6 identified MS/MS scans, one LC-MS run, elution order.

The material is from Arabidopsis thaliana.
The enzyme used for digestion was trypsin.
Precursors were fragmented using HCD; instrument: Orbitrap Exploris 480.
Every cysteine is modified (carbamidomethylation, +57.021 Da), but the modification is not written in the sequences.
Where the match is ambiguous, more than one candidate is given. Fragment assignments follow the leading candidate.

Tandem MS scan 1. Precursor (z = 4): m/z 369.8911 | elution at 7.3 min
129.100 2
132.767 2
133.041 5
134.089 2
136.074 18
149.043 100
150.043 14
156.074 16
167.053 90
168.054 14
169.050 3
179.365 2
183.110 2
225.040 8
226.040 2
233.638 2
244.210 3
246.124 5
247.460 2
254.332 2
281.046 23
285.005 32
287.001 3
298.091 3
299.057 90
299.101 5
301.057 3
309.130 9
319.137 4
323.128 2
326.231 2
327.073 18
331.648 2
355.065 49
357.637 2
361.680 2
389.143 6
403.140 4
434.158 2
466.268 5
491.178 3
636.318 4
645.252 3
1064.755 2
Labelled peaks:
156.074,y1
319.137,y2
434.158,y3
645.252,b5-H2O
323.128,b5-H2O++
403.140,b6-H2O++
136.074,imm(Y)
Call: EVHCHCYGDYH
Probability correct: 90%
Share of listed intensity explained: 9%

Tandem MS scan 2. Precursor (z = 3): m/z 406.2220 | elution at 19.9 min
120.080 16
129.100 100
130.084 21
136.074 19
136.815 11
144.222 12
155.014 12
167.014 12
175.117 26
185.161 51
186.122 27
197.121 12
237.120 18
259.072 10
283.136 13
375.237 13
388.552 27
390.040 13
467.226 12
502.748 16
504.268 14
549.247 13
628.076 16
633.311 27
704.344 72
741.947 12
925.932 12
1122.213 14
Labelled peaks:
175.117,y1
375.237,y3
504.268,y4
633.311,y5
704.344,y6
502.748,y9++
185.161,a2
Call: IVDGKAEESLR
Probability correct: 99%
Share of listed intensity explained: 35%

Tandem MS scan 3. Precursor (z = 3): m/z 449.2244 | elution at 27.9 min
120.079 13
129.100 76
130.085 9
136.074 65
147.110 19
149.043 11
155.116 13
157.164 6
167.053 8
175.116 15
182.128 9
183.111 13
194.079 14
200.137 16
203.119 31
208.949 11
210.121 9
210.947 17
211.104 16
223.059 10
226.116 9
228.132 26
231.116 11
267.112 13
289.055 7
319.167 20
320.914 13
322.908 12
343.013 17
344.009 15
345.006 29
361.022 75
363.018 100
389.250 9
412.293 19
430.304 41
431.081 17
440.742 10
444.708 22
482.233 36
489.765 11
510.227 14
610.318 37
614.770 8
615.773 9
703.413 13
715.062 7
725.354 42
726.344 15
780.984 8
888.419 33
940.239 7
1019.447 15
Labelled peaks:
175.116,y1
319.167,y3
482.233,y4
610.318,y5
725.354,y6
888.419,y7
444.708,y7++
1019.447,y8
510.227,y8++
228.132,b2
210.121,b2-H2O
211.104,b2-NH3
200.137,a2
136.074,imm(Y)
Call: VQVMYDKYSGR
Probability correct: 99%
Share of listed intensity explained: 33%

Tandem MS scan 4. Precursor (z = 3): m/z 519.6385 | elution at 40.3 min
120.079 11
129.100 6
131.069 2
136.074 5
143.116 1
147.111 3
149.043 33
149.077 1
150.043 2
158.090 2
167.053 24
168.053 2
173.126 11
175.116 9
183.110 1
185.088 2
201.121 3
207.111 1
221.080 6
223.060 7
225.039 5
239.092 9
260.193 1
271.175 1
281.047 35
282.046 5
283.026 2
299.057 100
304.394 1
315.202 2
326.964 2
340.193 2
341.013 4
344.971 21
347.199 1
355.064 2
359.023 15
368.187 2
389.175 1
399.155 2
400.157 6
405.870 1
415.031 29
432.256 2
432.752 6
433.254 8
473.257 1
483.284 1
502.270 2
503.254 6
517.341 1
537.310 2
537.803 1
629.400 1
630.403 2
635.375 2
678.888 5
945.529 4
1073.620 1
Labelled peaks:
175.116,y1
517.341,y4
945.529,y8
473.257,y8++
1073.620,y9
537.310,y9++
635.375,y11++
678.888,y12++
201.121,b2
158.090,y1-NH3
183.110,b2-H2O
173.126,a2
Call: SISPVKADELTLKR
Probability correct: 90%
Share of listed intensity explained: 10%

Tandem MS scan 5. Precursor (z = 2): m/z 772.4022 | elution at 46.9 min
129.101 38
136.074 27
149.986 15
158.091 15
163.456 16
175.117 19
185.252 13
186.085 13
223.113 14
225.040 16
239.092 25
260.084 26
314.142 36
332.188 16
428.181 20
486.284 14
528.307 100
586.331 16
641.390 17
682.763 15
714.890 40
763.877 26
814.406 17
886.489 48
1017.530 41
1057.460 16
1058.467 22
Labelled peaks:
332.188,y3
528.307,y5
641.390,y6
886.489,y9
1017.530,y10
186.085,b2
314.142,b3
428.181,b4
129.101,y1-H2O
158.091,a2
763.877,precursor-NH3++
Call: NAQNVMSSALPVNAK
Probability correct: 99%
Share of listed intensity explained: 54%

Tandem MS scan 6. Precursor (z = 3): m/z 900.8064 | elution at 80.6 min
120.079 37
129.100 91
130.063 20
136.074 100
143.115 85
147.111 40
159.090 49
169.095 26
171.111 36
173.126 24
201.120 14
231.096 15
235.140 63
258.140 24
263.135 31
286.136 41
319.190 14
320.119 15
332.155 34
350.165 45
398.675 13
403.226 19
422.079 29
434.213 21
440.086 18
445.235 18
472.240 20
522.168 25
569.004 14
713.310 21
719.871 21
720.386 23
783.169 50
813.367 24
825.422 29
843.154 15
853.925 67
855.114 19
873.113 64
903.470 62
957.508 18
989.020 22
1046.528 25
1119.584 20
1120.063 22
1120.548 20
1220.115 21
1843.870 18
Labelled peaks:
147.111,y1
403.226,y4
719.871,y13++
825.422,y15++
853.925,y16++
903.470,y17++
1119.584,y21++
263.135,b2
350.165,b3
129.100,y1-H2O
258.140,y2-NH3
332.155,b3-H2O
445.235,b4-H2O
235.140,a2
286.136,int DGI
320.119,int FDG
120.079,imm(F)
136.074,imm(Y)
Call: YVSLFDGIVGPNPDIRPINTEGAQK
Probability correct: 90%
Share of listed intensity explained: 49%